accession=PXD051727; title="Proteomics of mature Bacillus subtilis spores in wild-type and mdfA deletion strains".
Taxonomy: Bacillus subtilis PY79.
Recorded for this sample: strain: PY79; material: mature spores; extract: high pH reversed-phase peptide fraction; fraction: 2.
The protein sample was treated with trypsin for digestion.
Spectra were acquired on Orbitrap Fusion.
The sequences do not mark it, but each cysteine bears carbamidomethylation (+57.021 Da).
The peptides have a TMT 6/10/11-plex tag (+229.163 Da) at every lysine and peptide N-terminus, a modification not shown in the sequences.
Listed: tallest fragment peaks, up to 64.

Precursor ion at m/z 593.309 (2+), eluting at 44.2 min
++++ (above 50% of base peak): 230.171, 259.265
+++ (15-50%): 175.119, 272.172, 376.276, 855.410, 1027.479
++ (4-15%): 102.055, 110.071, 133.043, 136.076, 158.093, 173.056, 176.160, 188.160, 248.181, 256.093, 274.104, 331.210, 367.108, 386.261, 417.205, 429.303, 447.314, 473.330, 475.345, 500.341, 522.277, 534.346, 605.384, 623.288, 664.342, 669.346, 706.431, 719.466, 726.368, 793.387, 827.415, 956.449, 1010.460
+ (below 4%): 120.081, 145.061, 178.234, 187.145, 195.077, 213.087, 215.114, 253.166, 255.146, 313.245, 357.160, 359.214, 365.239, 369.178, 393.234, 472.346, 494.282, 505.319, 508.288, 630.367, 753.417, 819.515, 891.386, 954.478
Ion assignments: y1 +R (175.119); y3 +VG (331.210); y6 +FGE (664.342); y7 +E (793.387); b1 +Y (393.234); b2 +E (522.277); b3 +F (669.346); b4 +G (726.368); b5 +E (855.410); b6 +V (954.478); y1-NH3 (158.093); y2-NH3 (215.114); a1 (365.239); a2 (494.282); a5 (827.415); E immonium (102.055); F immonium (120.081); Y immonium (136.076); tag ion (230.171)
Ranked matches:
1. YEFGEVGR	firm, 99%
Modifications: only the fixed ones | Chemical formula: C51[13C]4H81N12[15N]O16 | Bond coverage: 7 of 7 | Residues whose order the peaks leave open: none